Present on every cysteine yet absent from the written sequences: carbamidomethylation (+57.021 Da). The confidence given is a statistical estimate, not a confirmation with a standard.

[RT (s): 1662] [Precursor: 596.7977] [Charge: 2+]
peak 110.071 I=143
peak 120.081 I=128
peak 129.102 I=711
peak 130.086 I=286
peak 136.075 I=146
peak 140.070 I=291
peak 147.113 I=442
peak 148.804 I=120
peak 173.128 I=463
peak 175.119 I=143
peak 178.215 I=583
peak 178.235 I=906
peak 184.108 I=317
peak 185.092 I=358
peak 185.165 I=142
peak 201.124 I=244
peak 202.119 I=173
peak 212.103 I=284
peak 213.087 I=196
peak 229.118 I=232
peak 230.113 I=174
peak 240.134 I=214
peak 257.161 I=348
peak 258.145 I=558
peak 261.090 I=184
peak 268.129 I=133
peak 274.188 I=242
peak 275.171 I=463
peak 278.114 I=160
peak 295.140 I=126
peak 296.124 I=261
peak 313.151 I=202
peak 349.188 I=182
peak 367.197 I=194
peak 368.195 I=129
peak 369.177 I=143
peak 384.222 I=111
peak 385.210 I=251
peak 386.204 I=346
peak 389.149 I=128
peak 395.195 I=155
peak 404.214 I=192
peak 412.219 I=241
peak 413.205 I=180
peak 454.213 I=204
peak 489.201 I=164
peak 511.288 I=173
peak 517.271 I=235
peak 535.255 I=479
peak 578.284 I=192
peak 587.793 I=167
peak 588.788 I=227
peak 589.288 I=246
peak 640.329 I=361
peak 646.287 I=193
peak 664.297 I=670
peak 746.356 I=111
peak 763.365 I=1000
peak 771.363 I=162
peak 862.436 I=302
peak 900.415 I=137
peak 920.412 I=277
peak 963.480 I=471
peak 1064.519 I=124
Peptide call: QTTVVEMEQK
Confidence: 0.99
Next best: -
Mods: none
Calculated mass: 1191.5805 Da
Cleavages seen: 9 of 9
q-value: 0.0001
Observed mass: 1191.581 Da
Peaks accounted for:
- y1-H2O, 129.102
- y1-NH3, 130.086
- y1, 147.113
- int. TV-CO, 173.128
- int. TV, 201.124
- a2, 202.119
- b2-H2O, 212.103
- b2-NH3, 213.087
- int. VE, 229.118
- b2, 230.113
- y2-H2O, 257.161
- y2-NH3, 258.145
- int. EM, 261.090
- y2, 275.171
- b3-H2O, 313.151
- y3-H2O, 386.204
- int. MEQ, 389.149
- y3, 404.214
- b4-H2O, 412.219
- b4-NH3, 413.205
- int. VEME, 489.201
- b5-H2O, 511.288
- y4, 535.255
- precursor-H2O^2+, 587.793
- b6-H2O, 640.329
- y5-H2O, 646.287
- y5, 664.297
- y6, 763.365
- b7-H2O, 771.363
- y7, 862.436
- b8-H2O, 900.415
- y8, 963.480
- y9, 1064.519

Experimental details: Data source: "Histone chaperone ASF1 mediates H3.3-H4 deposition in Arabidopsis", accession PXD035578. Derived from Arabidopsis thaliana. Experimental condition: strain: Col-0; method: IP-MS, 140 min gradient, Orbitrap. Enzyme used for proteolysis: trypsin. Fragmentation method: HCD.